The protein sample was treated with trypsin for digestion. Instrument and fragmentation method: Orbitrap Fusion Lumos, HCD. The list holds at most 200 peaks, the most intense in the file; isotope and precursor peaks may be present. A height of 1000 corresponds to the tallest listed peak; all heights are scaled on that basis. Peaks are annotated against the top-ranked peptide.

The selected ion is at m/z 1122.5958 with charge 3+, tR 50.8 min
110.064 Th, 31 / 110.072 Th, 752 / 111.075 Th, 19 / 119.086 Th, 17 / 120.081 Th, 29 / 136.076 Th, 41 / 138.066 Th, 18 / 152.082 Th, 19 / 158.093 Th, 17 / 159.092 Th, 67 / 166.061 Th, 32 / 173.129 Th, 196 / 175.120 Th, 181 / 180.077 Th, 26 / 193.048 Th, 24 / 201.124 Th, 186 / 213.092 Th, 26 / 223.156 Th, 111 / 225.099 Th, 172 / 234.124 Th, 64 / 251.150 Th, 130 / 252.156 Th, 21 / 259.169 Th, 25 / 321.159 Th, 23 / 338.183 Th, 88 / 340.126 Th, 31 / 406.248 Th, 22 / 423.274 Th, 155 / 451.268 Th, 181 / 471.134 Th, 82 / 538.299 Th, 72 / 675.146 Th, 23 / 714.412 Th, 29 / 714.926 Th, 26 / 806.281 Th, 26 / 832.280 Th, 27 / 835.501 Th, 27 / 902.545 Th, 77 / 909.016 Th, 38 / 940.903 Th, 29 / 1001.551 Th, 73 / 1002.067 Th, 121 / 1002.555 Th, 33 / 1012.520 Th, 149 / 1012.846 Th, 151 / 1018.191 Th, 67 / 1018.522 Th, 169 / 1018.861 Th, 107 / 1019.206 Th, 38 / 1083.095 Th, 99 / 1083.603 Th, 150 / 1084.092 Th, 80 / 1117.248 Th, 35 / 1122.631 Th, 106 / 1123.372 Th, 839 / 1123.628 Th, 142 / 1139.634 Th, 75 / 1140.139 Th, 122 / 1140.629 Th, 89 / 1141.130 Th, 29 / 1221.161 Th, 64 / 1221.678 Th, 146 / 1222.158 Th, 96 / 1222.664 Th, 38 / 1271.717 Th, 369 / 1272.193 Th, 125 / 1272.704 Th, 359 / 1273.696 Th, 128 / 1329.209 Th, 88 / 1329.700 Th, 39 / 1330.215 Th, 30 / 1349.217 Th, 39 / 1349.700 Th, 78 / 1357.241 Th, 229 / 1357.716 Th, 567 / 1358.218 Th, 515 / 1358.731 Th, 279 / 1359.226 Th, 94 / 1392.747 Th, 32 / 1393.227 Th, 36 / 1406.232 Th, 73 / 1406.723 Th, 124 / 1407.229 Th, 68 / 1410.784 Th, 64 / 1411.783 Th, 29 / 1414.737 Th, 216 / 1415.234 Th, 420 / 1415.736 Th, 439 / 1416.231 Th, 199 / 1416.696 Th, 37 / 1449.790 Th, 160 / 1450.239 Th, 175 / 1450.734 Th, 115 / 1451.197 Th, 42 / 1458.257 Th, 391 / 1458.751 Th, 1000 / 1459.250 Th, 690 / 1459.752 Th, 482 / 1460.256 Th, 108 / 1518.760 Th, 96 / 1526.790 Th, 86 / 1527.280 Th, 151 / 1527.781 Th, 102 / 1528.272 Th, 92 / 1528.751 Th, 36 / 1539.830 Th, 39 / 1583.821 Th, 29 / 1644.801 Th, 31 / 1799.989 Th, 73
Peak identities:
  175.120 y1 +R
  338.183 y2 +Y
  902.545 y7
  1271.717 y11
  714.412 y12(2+) +R
  1001.551 y16(2+)
  1083.095 y17(2+) +Y
  1139.634 y18(2+) +L
  1221.161 y19(2+) +Y
  1329.209 y21(2+) +N[Deamidated]T
  1357.716 y22(2+) +G
  1414.737 y23(2+) +N
  1526.790 y25(2+) +HS
  1018.191 y25(3+)
  201.124 b2 +SL
  451.268 b4 +LH
  538.299 b5 +S
  1458.257 b25(2+)
  158.093 y1-NH3
  321.159 y2-NH3
  1410.784 y12-NH3
  1406.232 y23-NH3(2+)
  173.129 a2
  423.274 a4
  223.156 internal LH-CO
  225.099 internal HS
  251.150 internal LH
  110.072 imm(H)
  120.081 imm(F)
  136.076 imm(Y)
  159.092 imm(W)
  111.075 imm(H) iso1
  1018.522 y25(3+) iso1
  1018.861 y25(3+) iso2
  1083.603 y17(2+) iso1
  1140.139 y18(2+) iso1
  1329.700 y21(2+) iso1
  1358.218 y22(2+) iso1
  1358.731 y22(2+) iso2
  1359.226 y22(2+) iso3
  1406.723 y23-NH3(2+) iso1
  1407.229 y23-NH3(2+) iso2
  1411.783 y12-NH3 iso1
  1415.234 y23(2+) iso1
  1415.736 y23(2+) iso2
  1416.231 y23(2+) iso3
  1458.751 b25(2+) iso1
  1459.250 b25(2+) iso2
  1459.752 b25(2+) iso3
  1527.280 y25(2+) iso1
  1527.781 y25(2+) iso2
  1528.272 y25(2+) iso3
Interpretation: SLLHSNGN[Deamidated]TYLYWFLQRPGQSPQLLIYR (0.40); else SLLHSNGNTYLYWFLQ[Deamidated]RPGQSPQLLIYR (0.30); else SLLHSN[Deamidated]GNTYLYWFLQRPGQSPQLLIYR (0.05); else other (0.25)
The doubt is over which residue is modified.
Precursor neutral mass: 3364.766 Da